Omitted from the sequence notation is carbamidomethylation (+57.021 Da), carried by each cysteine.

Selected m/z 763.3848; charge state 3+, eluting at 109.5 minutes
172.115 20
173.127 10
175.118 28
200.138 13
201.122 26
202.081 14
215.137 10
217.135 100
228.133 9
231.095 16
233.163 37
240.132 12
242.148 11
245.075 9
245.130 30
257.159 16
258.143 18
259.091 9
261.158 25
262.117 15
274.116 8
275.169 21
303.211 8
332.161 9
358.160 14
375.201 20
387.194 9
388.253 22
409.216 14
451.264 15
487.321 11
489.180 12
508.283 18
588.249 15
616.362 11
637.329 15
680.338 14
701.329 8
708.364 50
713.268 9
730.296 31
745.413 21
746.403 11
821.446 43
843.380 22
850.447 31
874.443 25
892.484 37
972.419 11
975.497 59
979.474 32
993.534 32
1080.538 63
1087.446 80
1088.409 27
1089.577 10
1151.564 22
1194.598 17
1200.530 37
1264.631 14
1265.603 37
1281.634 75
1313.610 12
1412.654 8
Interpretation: VMRTVCM[Oxidation]ISNSTAIAEVFSR
Confidence in the match: 70%
Other possibilities: VM[Oxidation]RTVCMISNSTAIAEVFSR (confidence 20%)
The doubt is over which residue is modified.
Fragment matches, taking the likeliest candidate: y1 = 175.118 | y3 = 409.216 | y4 = 508.283 | y5 = 637.329 | y6 = 708.364 | y7 = 821.446 | y8 = 892.484 | y9 = 993.534 | y11 = 1194.598 | y12 = 1281.634

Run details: Digestion protease: trypsin. Spectra from Q Exactive, fragmentation method HCD.